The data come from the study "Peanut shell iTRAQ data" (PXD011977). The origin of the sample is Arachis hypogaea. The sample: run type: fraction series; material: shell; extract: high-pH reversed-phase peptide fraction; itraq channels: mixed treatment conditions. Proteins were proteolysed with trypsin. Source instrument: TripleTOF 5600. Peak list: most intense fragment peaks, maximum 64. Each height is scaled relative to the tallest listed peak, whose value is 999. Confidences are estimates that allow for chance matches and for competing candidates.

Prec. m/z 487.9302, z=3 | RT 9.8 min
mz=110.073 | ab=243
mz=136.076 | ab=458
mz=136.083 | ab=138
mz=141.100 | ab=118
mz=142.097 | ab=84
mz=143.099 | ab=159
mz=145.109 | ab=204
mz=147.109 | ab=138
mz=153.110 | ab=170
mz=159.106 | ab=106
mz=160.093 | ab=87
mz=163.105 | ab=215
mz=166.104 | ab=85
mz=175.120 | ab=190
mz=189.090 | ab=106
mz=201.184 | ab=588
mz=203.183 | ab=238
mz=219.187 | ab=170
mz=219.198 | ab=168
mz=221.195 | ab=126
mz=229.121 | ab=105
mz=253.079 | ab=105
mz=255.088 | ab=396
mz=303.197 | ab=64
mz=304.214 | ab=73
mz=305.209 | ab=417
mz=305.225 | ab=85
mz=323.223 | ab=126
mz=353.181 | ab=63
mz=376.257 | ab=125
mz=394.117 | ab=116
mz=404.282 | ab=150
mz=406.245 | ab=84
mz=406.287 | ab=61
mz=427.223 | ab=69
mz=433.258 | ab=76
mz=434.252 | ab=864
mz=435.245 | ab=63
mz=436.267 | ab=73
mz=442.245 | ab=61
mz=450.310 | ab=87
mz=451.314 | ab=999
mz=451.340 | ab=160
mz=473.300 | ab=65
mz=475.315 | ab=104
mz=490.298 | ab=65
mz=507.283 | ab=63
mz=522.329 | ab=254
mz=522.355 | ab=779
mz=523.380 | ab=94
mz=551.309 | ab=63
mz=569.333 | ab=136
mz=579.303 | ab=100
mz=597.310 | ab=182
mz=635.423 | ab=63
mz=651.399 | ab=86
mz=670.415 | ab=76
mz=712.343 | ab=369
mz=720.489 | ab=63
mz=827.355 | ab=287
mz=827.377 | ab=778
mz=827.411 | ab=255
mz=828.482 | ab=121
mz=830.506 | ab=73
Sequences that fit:
- (itraq8)-EYDDLAK(itraq8) (prob. 98%)
PTMs: an iTRAQ 8-plex tag on the N-terminus and an iTRAQ 8-plex tag on K7; Chemical formula: C51[13C]14H104N14[15N]2O21; Error: -19.4 ppm; Neutral mass: 1460.769 Da; Residues whose order the peaks leave open: none
Interpreted peaks: 136.076 [Imm-Y] | 305.209 [intact tag] | 433.258 [y5²⁺] | 434.252 [b1] | 451.314 [y1] | 522.355 [y2] | 569.333 [a2] | 579.303 [b2-H2O] | 597.310 [b2] | 712.343 [b3] | 827.377 [b4]